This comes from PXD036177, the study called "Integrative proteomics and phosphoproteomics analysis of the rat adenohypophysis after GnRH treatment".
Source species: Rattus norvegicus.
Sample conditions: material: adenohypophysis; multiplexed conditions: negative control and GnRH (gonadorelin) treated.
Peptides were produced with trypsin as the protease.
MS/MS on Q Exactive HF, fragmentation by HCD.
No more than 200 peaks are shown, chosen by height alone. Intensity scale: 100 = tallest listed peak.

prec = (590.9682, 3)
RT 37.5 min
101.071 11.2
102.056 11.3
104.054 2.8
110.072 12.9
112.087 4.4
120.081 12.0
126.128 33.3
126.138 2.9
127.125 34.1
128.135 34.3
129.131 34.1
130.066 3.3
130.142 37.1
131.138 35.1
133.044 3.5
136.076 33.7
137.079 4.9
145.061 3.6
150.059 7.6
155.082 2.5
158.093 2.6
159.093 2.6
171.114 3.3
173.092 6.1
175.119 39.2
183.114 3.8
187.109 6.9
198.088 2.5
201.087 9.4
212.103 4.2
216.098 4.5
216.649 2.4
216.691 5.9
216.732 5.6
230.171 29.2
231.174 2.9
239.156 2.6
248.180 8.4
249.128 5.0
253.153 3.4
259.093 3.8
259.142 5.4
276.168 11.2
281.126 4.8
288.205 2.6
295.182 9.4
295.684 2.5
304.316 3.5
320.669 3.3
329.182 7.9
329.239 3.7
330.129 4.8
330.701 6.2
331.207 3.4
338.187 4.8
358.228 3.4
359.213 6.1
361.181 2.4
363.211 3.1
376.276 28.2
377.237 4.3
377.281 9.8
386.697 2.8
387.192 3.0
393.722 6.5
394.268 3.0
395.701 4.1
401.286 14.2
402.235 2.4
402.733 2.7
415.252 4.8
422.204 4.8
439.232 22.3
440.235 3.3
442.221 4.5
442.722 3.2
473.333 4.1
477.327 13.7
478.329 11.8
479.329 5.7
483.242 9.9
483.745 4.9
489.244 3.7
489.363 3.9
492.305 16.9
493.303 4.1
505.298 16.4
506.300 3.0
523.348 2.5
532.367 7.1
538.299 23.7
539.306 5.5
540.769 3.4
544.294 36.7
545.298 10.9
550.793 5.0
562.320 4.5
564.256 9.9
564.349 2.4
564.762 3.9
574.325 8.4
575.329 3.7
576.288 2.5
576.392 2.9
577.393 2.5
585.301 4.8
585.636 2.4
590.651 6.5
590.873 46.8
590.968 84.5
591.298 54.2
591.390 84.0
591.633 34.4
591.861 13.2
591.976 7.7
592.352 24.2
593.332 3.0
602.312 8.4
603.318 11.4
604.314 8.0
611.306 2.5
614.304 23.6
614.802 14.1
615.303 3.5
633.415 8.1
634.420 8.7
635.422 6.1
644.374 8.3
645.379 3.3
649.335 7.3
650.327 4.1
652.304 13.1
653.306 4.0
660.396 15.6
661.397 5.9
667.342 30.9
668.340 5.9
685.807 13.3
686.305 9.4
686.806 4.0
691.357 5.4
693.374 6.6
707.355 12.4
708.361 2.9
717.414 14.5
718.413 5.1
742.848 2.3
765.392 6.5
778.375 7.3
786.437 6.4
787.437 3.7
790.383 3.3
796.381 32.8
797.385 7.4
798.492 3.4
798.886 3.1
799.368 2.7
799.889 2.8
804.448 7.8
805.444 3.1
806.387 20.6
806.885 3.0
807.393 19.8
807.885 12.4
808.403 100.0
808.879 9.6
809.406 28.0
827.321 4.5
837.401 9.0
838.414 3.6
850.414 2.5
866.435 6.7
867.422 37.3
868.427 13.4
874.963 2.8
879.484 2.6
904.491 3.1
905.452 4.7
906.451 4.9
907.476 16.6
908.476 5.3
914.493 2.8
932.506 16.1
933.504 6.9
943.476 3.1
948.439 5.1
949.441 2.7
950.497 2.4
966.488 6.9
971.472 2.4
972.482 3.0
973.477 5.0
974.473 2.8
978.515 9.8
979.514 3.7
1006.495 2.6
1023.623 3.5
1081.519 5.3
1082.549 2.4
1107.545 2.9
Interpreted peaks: y1 +R = 175.119 | y3 +GE = 361.181 | y4 +Q = 489.244 | y5 +Y = 652.304 | y6 +L = 765.392 | y7 +T = 866.435 | y9^2 +DV = 540.769 | y12^2 +QFE = 742.848 | b2 +(tmt)-GQ = 415.252 | b3 +F = 562.320 | b4 +E = 691.357 | b5 +D = 806.387 | b6 +V = 905.452 | b7 +T = 1006.495 | y1-NH3 = 158.093 | a7 = 978.515 | precursor-NH3^3 = 585.301 | precursor^3 = 590.968 | immonium Q = 101.071 | immonium E = 102.056 | immonium R-NH3 = 112.087 | immonium F = 120.081 | immonium Y = 136.076 | cleaved tag = 230.171 | reporter = 126.128 | reporter = 127.125 | reporter = 128.135 | reporter = 129.131 | reporter = 130.142 | reporter = 131.138 | immonium Y isotope = 137.079 | cleaved tag isotope = 231.174 | precursor-NH3^3 isotope = 585.636 | precursor^3 isotope = 591.298 | precursor^3 2nd isotope = 591.633 | y5 isotope = 653.306 | b5 isotope = 807.393 | b6 isotope = 906.451 | a7 isotope = 979.514
Peptide call: (tmt)-GQFEDVTLYQGER
Est. probability: 0.90
PTMs: a TMT 6/10/11-plex tag on the N-terminus
Elemental formula: C75[13C]4H120N19[15N]O26
Calculated mass: 1769.8787 Da
Precursor error: +2.3 ppm
Cleavages seen: 11 of 12
Measured neutral mass: 1769.883 Da
Stretches of unproven order: G11-E12